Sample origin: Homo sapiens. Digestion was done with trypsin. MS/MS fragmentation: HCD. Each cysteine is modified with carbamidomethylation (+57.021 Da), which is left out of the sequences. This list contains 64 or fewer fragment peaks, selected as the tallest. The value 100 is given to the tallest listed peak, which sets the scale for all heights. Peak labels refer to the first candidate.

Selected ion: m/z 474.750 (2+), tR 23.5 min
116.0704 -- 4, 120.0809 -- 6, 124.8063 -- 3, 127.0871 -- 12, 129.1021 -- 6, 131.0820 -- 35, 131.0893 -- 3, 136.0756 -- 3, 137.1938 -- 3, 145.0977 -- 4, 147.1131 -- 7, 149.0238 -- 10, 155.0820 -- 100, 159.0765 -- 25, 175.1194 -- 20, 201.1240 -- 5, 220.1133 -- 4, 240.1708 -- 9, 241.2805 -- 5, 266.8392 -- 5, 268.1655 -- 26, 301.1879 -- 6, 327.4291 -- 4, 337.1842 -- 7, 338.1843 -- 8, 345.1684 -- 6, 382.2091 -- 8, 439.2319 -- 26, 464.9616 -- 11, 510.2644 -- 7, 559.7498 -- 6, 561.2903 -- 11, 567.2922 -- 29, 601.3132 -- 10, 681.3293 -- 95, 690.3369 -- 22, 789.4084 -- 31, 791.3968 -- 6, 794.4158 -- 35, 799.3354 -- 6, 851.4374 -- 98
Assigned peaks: b2 at 155.08, y7 at 851.44, y5 at 681.33, y6 at 794.42, y4 at 567.29, y3 at 439.23, b3 at 268.17, y1 at 175.12, a2 at 127.09, a3 at 240.17, y2 at 338.18, b4 at 382.21, b5 at 510.26, imm. Y at 136.08
Best hit: PGINQTYR (confident, 99%)
Calculated monoisotopic mass: 947.4825 Da
Matched intensity: 66%
Bond coverage: 7 of 7
Protein: Histone-lysine N-methyltransferase SETDB1 (SETDB1, Q15047)
Taxon: Homo sapiens
Neutral mass: 947.485 Da
Order not shown by the fragments: none